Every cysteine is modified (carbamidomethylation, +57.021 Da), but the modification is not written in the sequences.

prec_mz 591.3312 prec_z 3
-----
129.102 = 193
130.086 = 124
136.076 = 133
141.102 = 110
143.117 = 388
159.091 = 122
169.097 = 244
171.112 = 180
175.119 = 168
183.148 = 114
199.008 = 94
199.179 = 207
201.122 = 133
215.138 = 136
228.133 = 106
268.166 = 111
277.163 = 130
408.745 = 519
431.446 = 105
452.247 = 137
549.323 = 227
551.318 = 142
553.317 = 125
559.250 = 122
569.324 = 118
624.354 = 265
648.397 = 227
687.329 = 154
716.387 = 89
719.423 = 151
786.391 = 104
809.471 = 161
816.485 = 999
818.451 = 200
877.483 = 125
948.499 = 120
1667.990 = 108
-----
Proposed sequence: ASITADQVAVPAVTTVTK [strong, 90%]
Modified residues: none | Formula: C77H134N20O27 | Calculated monoisotopic mass: 1770.9727 Da | From protein: Nephrocystin 3-like N-terminal domain-containing protein (ASPBRDRAFT_162737, A0A1L9U5M6) | Taxon: Aspergillus brasiliensis | Order not fixed by the main ion series: A1-Q7, A9-V10, T14-K18
Peak annotations: 549.32 (y5), 648.40 (y6 +V), 719.42 (y7 +A), 816.49 (y8 +P), 408.75 (y8++), 687.33 (b7), 786.39 (b8 +V), 129.10 (y1-H2O), 130.09 (y1-NH3), 268.17 (internal-AVP), 569.32 (internal-PAVTTV)

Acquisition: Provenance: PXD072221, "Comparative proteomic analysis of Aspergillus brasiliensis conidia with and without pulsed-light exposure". The analysed material came from Aspergillus brasiliensis CBS 101740. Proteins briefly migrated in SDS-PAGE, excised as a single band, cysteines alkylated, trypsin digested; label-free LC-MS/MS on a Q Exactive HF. Experimental condition: strain: CBS 101740; material: conidia; treatment: pulsed light; dose: 1.24 J/cm2. Enzymatic digestion was performed using trypsin. Tandem mass spectra were obtained on Q Exactive HF.